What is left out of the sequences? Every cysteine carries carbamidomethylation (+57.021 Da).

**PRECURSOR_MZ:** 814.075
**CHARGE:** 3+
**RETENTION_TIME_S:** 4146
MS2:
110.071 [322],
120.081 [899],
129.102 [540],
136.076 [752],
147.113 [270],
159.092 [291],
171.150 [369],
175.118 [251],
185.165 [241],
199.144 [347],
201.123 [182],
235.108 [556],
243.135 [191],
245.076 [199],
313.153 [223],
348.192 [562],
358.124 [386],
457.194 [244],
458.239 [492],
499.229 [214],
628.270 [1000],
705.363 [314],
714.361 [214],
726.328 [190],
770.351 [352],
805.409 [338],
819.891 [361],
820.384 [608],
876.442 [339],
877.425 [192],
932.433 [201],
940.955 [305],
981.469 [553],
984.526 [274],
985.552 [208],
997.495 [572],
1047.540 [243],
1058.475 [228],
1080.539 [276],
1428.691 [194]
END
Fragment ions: 175.118 y1 | 458.239 y4 | 981.469 y9 | 1080.539 y10 | 819.891 y16 2+ | 876.442 y17 2+ | 940.955 y18 2+ | 997.495 y19 2+ | 235.108 b2 | 348.192 b3 | 805.409 y7-H2O | 932.433 y18-NH3 2+ | 243.135 int LE | 110.071 imm(H) | 136.076 imm(Y)
Peptide candidates:
1. YALVLELGSDGELVGTLHDPEGR, probable
Elemental formula: C107H170N28O37 | Calculated mass: 2439.2282 Da | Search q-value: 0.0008 | Residues the ladder does not order: Y1-A2, G8-L13, G15-D19, P20-G22

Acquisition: This one is from Scophthalmus maximus. The sample: material: liver lipid droplets; time: 48 hours post-injection; treatment: PBS injection (control). Proteolysis: trypsin. Acquisition: HCD on Q Exactive HF.